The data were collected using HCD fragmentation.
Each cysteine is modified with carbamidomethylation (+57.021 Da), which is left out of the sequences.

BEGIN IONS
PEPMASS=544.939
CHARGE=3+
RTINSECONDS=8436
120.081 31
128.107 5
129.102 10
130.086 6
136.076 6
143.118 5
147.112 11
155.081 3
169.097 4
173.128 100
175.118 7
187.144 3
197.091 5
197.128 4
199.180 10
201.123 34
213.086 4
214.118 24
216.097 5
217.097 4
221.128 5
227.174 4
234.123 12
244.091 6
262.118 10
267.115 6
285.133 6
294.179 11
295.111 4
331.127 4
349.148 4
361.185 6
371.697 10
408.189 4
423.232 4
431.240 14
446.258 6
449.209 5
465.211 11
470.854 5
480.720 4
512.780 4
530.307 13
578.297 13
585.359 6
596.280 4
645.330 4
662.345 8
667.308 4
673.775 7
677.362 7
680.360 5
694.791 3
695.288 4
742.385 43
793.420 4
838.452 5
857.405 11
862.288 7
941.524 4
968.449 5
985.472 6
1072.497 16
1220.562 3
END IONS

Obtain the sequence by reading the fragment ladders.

The precursor m/z of 544.939 at charge 3+ translates to a neutral mass of 1631.795 Da.

y-ion ladder, read starting at the C-terminus, from H2O plus a proton (19.018):
y1 147.112: +128.094 = K
y2 294.179: +147.067 = F
y3 431.240: +137.061 = H
y4 530.307: +99.067 = V
y5 645.330: +115.023 = D
y6 742.385: +97.055 = P
y7 857.405: +115.020 = D
y8 985.472: +128.067 = Q
y9 1072.497: +87.025 = S
Going from the last y ion to the whole peptide (MH+): 560.31 = a gap that this step does not resolve

What the steps support is <560.31>SQDPDVHFK; they leave the rest open.

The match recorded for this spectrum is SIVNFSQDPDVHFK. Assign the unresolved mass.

Gap 560.31 -> SIVNF (560.296)
Total: 1631.794 Da calculated, 1631.795 Da from the precursor.

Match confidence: very strong, 99%
Interpreted peaks:
mz,ion
147.112,y1
294.179,y2
431.240,y3
530.307,y4
645.330,y5
742.385,y6
371.697,y6(2+)
857.405,y7
985.472,y8
1072.497,y9
667.308,y11(2+)
201.123,b2
129.102,y1-H2O
130.086,y1-NH3
968.449,y8-NH3
173.128,a2
213.086,internal-DP
214.118,internal-VN
216.097,internal-SQ
234.123,internal-NF-CO
244.091,internal-QD
262.118,internal-NF
285.133,internal-HF
349.148,internal-NFS
361.185,internal-VNF
449.209,internal-PDVH
596.280,internal-PDVHF
120.081,immonium F